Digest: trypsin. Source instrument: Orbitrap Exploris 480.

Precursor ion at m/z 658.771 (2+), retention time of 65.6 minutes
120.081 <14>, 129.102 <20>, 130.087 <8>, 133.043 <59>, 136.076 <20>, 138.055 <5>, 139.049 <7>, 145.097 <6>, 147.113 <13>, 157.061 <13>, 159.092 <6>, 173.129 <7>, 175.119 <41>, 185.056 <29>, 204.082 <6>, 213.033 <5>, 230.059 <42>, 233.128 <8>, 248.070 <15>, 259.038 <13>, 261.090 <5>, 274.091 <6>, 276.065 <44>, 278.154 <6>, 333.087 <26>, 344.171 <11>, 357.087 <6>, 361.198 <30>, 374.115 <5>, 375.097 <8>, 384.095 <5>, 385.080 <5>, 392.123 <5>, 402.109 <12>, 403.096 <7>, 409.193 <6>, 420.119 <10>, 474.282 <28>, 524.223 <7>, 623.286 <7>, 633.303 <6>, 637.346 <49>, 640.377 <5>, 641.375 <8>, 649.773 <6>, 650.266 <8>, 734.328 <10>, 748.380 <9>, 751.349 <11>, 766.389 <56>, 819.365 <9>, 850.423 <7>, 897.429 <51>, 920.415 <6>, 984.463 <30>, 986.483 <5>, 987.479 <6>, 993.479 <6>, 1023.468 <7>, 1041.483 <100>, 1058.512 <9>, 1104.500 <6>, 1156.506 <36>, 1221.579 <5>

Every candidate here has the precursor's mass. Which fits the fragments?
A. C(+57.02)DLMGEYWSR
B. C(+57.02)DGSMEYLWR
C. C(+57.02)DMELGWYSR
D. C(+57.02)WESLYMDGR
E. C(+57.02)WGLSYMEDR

(B)

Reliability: 0.99
What each peak is:
133.043: a1
136.076: imm(Y)
159.092: imm(W)
175.119: y1
248.070: a2
261.090: int. ME
276.065: b2
333.087: b3
344.171: y2-NH3
361.198: y2
392.123: a4
402.109: b4-H2O
420.119: b4
474.282: y3
637.346: y4
649.773: parent-H2O(2+)
650.266: parent-NH3(2+)
748.380: y5-H2O
766.389: y5
897.429: y6
984.463: y7
1023.468: y8-H2O
1041.483: y8
1156.506: y9